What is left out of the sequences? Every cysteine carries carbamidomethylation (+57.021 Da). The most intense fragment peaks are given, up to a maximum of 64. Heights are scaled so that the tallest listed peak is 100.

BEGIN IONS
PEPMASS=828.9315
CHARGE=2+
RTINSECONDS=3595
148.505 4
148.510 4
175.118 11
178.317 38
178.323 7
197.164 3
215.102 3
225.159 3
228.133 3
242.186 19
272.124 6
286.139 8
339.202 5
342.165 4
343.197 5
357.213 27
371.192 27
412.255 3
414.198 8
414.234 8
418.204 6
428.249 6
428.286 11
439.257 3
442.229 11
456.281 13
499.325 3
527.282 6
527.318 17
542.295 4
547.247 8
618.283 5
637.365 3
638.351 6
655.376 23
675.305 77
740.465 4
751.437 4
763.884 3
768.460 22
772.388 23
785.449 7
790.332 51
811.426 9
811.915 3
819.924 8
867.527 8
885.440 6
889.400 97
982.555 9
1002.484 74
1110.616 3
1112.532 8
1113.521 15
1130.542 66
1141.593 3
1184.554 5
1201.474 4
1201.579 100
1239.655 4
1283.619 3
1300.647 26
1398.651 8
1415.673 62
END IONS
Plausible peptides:
1. LKDVAQIVDGAENER (0.99)
Mods: none; Chemical formula: C69H117N21O26; Mass error: +0.4 ppm; Intensity explained: 85%; Cleavages seen: 13 of 14; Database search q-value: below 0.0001; Neutral mass: 1655.848 Da; Order taken from the database: N13-E14
Peaks accounted for: y1 (175.118) | internal DV (215.102) | b2-NH3 (225.159) | b2 (242.186) | internal VDG (272.124) | internal DVA (286.139) | b3-H2O (339.202) | internal KDV (343.197) | b3 (357.213) | internal VAQI (412.255) | internal DVAQ (414.198) | internal KDVA (414.234) | y3 (418.204) | a4 (428.286) | b4-NH3 (439.257) | b4 (456.281) | a5 (499.325) | b5 (527.318) | y4 (547.247) | y5 (618.283) | b6-H2O (637.365) | b6-NH3 (638.351) | b6 (655.376) | y6 (675.305) | a7 (740.465) | b7-NH3 (751.437) | b7 (768.460) | y14^2+ (772.388) | y7 (790.332) | p-H2O^2+ (819.924) | b8 (867.527) | y8 (889.400) | b9 (982.555) | y9 (1002.484) | b11 (1110.616) | y10-H2O (1112.532) | y10-NH3 (1113.521) | y10 (1130.542) | y11-NH3 (1184.554) | y11 (1201.579) | b12 (1239.655) | y12-NH3 (1283.619) | y12 (1300.647) | y13-NH3 (1398.651) | y13 (1415.673)

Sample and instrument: Experimental condition: organism: Homo sapiens; method: Orbitrap Fusion Lumos, trypsin digest, EThcD. The protease used was trypsin. The data were collected using HCD fragmentation.